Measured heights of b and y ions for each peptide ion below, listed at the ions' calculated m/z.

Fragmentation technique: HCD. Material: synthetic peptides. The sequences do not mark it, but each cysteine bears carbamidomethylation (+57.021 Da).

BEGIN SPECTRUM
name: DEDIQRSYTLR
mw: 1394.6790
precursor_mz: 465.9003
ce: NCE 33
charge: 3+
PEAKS
#1 576.3120(1.00) y9++
#2 518.7985(0.44) y8++
#3 462.2565(0.28) y7++
#4 245.0768(0.14) b2
#5 175.1190(0.13) y1
#6 398.2272(0.12) y6++
#7 639.3461(0.09) y5
#8 640.8333(0.09) y10++
#9 360.1038(0.07) b3
#10 389.2507(0.07) y3
#11 552.3140(0.05) y4
#12 288.2030(0.04) y2
END SPECTRUM

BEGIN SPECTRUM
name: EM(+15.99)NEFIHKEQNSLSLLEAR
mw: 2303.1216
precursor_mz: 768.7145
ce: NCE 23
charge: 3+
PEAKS
#1 688.3988(1.00) y6
#2 246.1561(0.67) y2
#3 762.9101(0.67) y13++
#4 892.9863(0.67) y15++
#5 1014.5291(0.67) y17++
#6 488.2827(0.50) y4
#7 651.7928(0.50) b10++
#8 694.3806(0.50) y12++
#9 708.8143(0.50) b11++
#10 801.4828(0.50) y7
#11 808.8723(0.50) b13++
#12 1029.9937(0.50) b17++
#13 175.1190(0.33) y1
#14 601.3668(0.33) y5
#15 752.3303(0.33) b12++
#16 819.4521(0.33) y14++
#17 888.5149(0.33) y8
#18 375.1987(0.17) y3
#19 917.3822(0.17) b7
#20 1002.5579(0.17) y9
END SPECTRUM

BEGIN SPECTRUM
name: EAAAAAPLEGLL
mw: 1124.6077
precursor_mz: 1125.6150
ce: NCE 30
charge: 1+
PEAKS
#1 641.3868(1.00) y6
#2 414.1983(0.28) b5
#3 485.2354(0.22) b6
#4 343.1612(0.16) b4
#5 712.4240(0.16) y7
#6 272.1241(0.13) b3
#7 431.2500(0.07) y4
#8 201.0870(0.05) b2
#9 582.2882(0.05) b7
#10 881.4363(0.05) b10
#11 695.3723(0.04) b8
#12 245.1860(0.02) y2
#13 824.4149(0.02) b9
END SPECTRUM

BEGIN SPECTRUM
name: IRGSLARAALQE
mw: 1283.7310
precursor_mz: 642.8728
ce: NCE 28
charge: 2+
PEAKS
#1 569.3462(1.00) b11++
#2 1015.5531(0.57) y10
#3 270.1924(0.43) b2
#4 276.1190(0.29) y2
#5 505.3169(0.29) b10++
#6 377.7378(0.21) b7++
#7 586.3307(0.21) y11++
#8 148.0604(0.14) y1
#9 389.2031(0.14) y3
#10 413.2563(0.14) b8++
END SPECTRUM

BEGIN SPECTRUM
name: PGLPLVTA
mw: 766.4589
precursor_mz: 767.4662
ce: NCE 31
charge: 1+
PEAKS
#1 500.3079(1.00) y5
#2 577.3708(0.93) b6
#3 478.3024(0.79) b5
#4 268.1656(0.54) b3
#5 365.2183(0.41) b4
#6 155.0815(0.28) b2
#7 678.4185(0.13) b7
#8 290.1711(0.10) y3
END SPECTRUM

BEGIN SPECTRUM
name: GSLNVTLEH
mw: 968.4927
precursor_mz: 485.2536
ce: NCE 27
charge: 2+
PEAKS
#1 499.2511(1.00) y4
#2 712.3624(0.74) y6
#3 598.3195(0.51) y5
#4 156.0768(0.37) y1
#5 398.2034(0.25) y3
#6 285.1194(0.22) y2
#7 413.2269(0.17) y7++
#8 372.1878(0.12) b4
#9 471.2562(0.11) b5
#10 825.4465(0.11) y7
#11 145.0608(0.09) b2
#12 258.1448(0.05) b3
#13 356.6848(0.02) y6++
#14 456.7429(0.01) y8++
#15 572.3038(0.01) b6
END SPECTRUM

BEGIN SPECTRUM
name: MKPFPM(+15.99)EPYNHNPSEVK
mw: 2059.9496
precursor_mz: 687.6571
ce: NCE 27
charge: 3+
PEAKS
#1 901.4143(1.00) y15++
#2 779.3538(0.60) y13++
#3 260.1427(0.16) b2
#4 852.8879(0.08) y14++
#5 246.1812(0.05) y2
#6 559.3086(0.04) y5
#7 908.3951(0.04) b15++
#8 673.3515(0.03) y6
#9 751.8314(0.03) b12++
#10 1184.5695(0.03) y10
#11 147.1128(0.02) y1
#12 592.7884(0.02) y10++
#13 810.4105(0.02) y7
#14 924.4534(0.02) y8
#15 957.9293(0.02) b16++
#16 965.4618(0.02) y16++
#17 1313.6121(0.02) y11
#18 1557.7002(0.02) y13
END SPECTRUM

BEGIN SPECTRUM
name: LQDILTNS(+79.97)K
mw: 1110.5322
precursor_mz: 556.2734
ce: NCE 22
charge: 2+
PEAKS
#1 870.3969(1.00) y7
#2 242.1499(0.69) b2
#3 642.2858(0.34) y5
#4 357.1768(0.25) b3
#5 529.2018(0.22) y4
#6 470.2609(0.18) b4
#7 499.7314(0.17) y8++
#8 755.3699(0.15) y6
#9 583.3450(0.07) b5
#10 428.1541(0.04) y3
#11 998.4554(0.03) y8
#12 147.1128(0.02) y1
#13 314.1112(0.02) y2
#14 684.3926(0.02) b6
END SPECTRUM

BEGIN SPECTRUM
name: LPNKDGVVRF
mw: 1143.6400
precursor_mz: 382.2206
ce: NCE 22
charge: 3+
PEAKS
#1 516.2853(1.00) y9++
#2 467.7589(0.10) y8++
#3 421.2558(0.05) y3
#4 692.3726(0.04) y6
#5 577.3456(0.03) y5
#6 820.4676(0.03) y7
#7 410.7374(0.01) y7++
END SPECTRUM

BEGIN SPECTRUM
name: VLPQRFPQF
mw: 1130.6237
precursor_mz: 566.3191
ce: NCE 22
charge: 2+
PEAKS
#1 460.2429(1.00) y7++
#2 919.4785(0.14) y7
#3 213.1598(0.09) b2
#4 516.7849(0.03) y8++
#5 391.1976(0.02) y3
#6 483.7796(0.01) b8++
#7 741.4406(0.01) b6
END SPECTRUM

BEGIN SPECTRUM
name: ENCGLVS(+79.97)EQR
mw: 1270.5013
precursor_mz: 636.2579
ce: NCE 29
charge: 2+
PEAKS
#1 599.2185(1.00) y4
#2 868.3924(0.53) y7
#3 175.1190(0.51) y1
#4 303.1775(0.43) y2
#5 698.2869(0.36) y5
#6 244.0928(0.32) b2
#7 432.2201(0.23) y3
#8 514.7151(0.22) y8++
#9 811.3710(0.21) y6
#10 404.1234(0.18) b3
#11 574.2290(0.18) b5
#12 1028.4231(0.16) y8
#13 461.1449(0.11) b4
#14 406.1891(0.07) y6++
#15 571.7366(0.07) y9++
END SPECTRUM